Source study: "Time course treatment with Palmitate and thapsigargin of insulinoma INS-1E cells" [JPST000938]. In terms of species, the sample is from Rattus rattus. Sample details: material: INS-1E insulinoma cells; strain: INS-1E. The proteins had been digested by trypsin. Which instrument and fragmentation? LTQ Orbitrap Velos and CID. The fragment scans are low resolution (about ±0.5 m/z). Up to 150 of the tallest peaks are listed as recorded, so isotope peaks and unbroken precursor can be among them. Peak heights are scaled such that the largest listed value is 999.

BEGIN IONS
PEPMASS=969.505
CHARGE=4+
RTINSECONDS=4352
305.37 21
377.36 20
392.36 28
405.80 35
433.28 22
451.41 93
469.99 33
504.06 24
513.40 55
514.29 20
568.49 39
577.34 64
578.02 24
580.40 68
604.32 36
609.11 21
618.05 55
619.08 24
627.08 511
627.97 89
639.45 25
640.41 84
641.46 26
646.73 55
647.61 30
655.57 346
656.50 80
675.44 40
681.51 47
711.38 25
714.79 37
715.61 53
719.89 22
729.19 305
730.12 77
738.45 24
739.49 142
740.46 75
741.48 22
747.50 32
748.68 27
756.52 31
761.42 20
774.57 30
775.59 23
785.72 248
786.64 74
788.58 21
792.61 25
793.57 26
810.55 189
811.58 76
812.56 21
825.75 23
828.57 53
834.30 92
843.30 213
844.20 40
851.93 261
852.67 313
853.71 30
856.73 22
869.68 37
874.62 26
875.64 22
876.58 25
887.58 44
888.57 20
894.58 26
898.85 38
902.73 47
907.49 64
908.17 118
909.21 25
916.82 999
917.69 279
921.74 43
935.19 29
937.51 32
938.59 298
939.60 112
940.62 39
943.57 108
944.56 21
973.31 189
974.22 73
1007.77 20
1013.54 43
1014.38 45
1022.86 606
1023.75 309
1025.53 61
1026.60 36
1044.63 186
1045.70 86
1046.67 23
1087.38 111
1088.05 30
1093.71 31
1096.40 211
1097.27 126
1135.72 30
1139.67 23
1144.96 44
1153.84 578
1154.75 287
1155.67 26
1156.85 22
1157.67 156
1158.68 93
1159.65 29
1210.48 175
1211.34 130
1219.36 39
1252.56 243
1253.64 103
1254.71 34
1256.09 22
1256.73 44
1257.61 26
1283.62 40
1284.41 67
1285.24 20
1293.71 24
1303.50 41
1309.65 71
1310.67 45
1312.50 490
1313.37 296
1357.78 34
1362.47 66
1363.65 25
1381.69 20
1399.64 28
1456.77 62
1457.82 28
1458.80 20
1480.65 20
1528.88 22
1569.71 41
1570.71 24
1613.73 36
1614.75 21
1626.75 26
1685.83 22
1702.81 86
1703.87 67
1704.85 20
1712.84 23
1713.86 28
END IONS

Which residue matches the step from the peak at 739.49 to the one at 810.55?
Here the gap is 71.06, a match for alanine (A) with its residue mass of 71.04.

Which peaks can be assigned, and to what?
392.36 = b1; 451.41 = y1; 580.40 = y2; 627.08 = b9 2+; 640.41 = b3; 641.46 = b3 iso1; 655.57 = b10 2+; 681.51 = y3; 729.19 = b11 2+; 739.49 = b4; 740.46 = b4 iso1; 785.72 = b12 2+; 810.55 = b5; 828.57 = y4; 916.82 = b14 2+; 938.59 = b6; 939.60 = b6 iso1; 943.57 = y5; 944.56 = y5 iso1; 973.31 = b15 2+; 1022.86 = y15 2+ or b16 2+; 1025.53 = b7; 1044.63 = y6; 1045.70 = y6 iso1; 1087.38 = b17 2+ or y16-H2O 2+; 1096.40 = y16 2+; 1139.67 = y7-H2O; 1153.84 = y17 2+; 1157.67 = y7; 1158.68 = y7 iso1; 1210.48 = y18 2+; 1256.73 = y8; 1257.61 = y8 iso1; 1312.50 = y20 2+; 1357.78 = y9; 1456.77 = b11

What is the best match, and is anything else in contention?
(+304.21)-STM(+15.99)VAQSQVGFIDFIVEPTFTVLTDM(+15.99)TEK(+304.21), 0.99

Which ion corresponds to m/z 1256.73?
m/z 1256.73 is identified as y8, representing the last 8 residues (VLTDMTEK), charge 1+.